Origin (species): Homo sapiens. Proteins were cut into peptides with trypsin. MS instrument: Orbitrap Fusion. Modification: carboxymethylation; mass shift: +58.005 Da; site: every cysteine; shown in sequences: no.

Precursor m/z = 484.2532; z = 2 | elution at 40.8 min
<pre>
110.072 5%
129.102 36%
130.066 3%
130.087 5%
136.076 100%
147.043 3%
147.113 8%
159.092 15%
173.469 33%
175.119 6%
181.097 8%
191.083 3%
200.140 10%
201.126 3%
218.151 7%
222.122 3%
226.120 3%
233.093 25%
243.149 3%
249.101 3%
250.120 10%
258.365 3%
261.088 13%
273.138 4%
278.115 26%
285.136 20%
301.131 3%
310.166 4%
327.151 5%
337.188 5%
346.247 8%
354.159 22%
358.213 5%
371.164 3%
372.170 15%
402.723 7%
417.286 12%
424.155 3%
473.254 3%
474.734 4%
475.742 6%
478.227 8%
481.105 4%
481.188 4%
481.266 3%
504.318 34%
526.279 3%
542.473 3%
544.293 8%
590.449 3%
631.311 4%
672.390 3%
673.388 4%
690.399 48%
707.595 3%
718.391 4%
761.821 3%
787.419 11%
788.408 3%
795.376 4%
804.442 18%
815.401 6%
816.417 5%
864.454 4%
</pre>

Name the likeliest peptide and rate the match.
YNWSAKAK (99%)

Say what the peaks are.
129.102 (y1-18); 130.087 (y1-17); 136.076 (imm. Y); 147.113 (y1); 159.092 (imm. W); 200.140 (y2-18); 201.126 (y2-17); 218.151 (y2); 250.120 (a2); 261.088 (b2-17); 273.138 (NW-28 internal); 278.115 (b2); 301.131 (NW internal); 337.188 (y6-17^2); 346.247 (y3); 358.213 (SAKA internal); 402.723 (y7^2); 417.286 (y4); 473.254 (WSAK internal); 475.742 (p-17^2); 504.318 (y5); 672.390 (y6-18); 690.399 (y6); 787.419 (y7-17); 804.442 (y7)

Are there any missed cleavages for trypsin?
Yes: after K6 (1 in all).

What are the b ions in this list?
b2.

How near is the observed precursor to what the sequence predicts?
That is an error of -0.5 ppm, since the calculated m/z is 484.2534.

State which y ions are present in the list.
y1, y2, y3, y4, y5, y6 and y7.